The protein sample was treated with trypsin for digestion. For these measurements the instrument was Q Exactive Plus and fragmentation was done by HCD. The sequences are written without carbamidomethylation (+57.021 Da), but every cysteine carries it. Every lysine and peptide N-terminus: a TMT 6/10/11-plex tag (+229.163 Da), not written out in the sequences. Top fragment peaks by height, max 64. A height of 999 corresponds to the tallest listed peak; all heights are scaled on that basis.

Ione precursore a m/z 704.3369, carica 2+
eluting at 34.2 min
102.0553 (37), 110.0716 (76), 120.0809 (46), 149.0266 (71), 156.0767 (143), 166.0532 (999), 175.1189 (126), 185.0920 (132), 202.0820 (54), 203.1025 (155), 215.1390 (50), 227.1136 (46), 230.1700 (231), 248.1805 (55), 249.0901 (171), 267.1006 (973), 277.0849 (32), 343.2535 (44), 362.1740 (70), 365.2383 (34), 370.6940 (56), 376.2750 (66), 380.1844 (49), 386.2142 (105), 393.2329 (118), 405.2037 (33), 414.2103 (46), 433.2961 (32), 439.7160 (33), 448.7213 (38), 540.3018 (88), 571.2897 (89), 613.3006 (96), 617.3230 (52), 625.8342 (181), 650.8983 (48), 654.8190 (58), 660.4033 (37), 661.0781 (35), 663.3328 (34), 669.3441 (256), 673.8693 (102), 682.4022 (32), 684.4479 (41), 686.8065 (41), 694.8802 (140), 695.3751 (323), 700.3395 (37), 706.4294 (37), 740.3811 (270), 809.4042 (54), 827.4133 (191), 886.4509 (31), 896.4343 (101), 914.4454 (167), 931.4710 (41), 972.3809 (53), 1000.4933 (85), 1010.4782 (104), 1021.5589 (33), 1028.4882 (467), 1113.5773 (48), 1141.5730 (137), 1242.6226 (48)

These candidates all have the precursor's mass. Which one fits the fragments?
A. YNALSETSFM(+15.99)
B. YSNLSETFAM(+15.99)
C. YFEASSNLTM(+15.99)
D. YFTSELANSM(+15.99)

Answer: C
A count of matched b and y ions gives 3 for A, 3 for B, 12 for C and 4 for D.

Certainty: confident, 99%
Annotated peaks:
| m/z | ion |
|---|---|
| 166.0532 | y1 |
| 267.1006 | y2 |
| 380.1844 | y3 |
| 393.2329 | b1 |
| 540.3018 | b2 |
| 669.3441 | b3 |
| 740.3811 | b4 |
| 827.4133 | b5 |
| 914.4454 | b6 |
| 1028.4882 | b7 |
| 1141.5730 | b8 |
| 1242.6226 | b9 |
| 203.1025 | y2-CH4SO |
| 249.0901 | y2-H2O |
| 362.1740 | y3-H2O |
| 809.4042 | b5-H2O |
| 896.4343 | b6-H2O |
| 1010.4782 | b7-H2O |
| 365.2383 | a1 |
| 886.4509 | a6 |
| 1000.4933 | a7 |
| 1113.5773 | a8 |
| 202.0820 | int SN |
| 215.1390 | int LT |
| 102.0553 | Imm-E |
| 120.0809 | Imm-F |
| 230.1700 | cleaved tag |